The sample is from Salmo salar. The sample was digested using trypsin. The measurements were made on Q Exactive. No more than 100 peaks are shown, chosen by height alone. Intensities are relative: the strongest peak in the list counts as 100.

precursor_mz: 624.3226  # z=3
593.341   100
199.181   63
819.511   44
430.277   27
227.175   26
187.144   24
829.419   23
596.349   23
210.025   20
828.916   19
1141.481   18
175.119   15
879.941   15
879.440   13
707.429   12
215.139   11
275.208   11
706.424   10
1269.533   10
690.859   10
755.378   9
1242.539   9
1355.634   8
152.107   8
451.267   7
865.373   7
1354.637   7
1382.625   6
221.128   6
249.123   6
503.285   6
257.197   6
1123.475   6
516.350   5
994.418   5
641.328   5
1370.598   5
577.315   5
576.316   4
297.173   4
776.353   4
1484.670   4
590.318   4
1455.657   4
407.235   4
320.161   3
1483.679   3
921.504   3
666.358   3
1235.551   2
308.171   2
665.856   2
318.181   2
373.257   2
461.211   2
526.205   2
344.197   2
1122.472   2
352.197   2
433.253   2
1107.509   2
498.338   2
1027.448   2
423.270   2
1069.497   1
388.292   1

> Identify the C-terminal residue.
K, lysine.

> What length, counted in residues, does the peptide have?
Residues: 15.

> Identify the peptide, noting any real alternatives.
LTFEVERDYSDQIKK
Confidence: very high, 99%

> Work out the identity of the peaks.
275.208 y2 +KK, 388.292 y3 +I, 516.350 y4 +Q, 641.328 y10^2, 690.859 y11^2 +V, 755.378 y12^2 +E, 828.916 y13^2 +F, 879.440 y14^2 +T, 215.139 b2 +LT, 590.318 b5 +FEV, 1483.679 b12, 257.197 y2-H2O, 498.338 y4-H2O, 344.197 b3-H2O, 187.144 a2, 829.419 y13^2 13C, 879.941 y14^2 13C, 1484.670 b12 13C

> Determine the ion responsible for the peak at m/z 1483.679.
It is b12 at m/z 1483.679: the first 12 residues (LTFEVERDYSDQ), charge 1+.

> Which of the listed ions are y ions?
y2, y3, y4, y10, y11, y12, y13 and y14.

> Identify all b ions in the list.
b2, b5 and b12.